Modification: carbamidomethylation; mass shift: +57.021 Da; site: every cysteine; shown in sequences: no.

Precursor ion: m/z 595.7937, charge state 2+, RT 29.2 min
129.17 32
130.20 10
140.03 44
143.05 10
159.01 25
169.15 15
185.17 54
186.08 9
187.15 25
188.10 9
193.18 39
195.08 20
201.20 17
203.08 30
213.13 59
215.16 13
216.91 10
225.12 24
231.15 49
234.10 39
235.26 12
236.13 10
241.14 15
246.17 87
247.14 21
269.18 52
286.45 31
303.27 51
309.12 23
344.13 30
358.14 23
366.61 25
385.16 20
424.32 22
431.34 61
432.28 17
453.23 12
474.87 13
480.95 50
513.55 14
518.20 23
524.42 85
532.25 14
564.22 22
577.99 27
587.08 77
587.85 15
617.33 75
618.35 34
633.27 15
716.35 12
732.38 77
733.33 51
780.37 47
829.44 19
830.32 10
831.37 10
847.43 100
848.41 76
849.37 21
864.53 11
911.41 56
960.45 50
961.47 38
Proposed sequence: ETLDDWKQR (99%)
PTMs: none
Chemical formula: C51H79N15O18
Monoisotopic mass: 1189.5728 Da
Mass error: +0.1 ppm
Share of listed intensity explained: 42%
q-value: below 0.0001
Taxon: Mycolicibacterium smegmatis
Observed mass: 1189.573 Da
Order taken from the database: E1-T2, Q8-R9
Fragment annotation:
- 159.01: imm W
- 203.08: a2
- 213.13: b2-H2O
- 231.15: b2
- 303.27: y2
- 344.13: b3
- 424.32: y6^2+
- 431.34: y3
- 432.28: y3 iso1
- 480.95: y7^2+
- 587.08: parent-H2O^2+
- 617.33: y4
- 618.35: y4 iso1
- 732.38: y5
- 829.44: y6-H2O
- 830.32: y6-H2O iso1
- 847.43: y6
- 960.45: y7
- 961.47: y7 iso1

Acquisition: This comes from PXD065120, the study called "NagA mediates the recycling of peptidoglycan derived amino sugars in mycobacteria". Organism of origin: Mycolicibacterium smegmatis. The sample: material: whole cells; medium: Middlebrook 7H9; time: mid-exponential phase (OD600 0.8); genotype: wild type. Protein digestion was performed with trypsin. Tandem mass spectra were obtained on Orbitrap Fusion. Fragment m/z values are accurate only to about 0.5.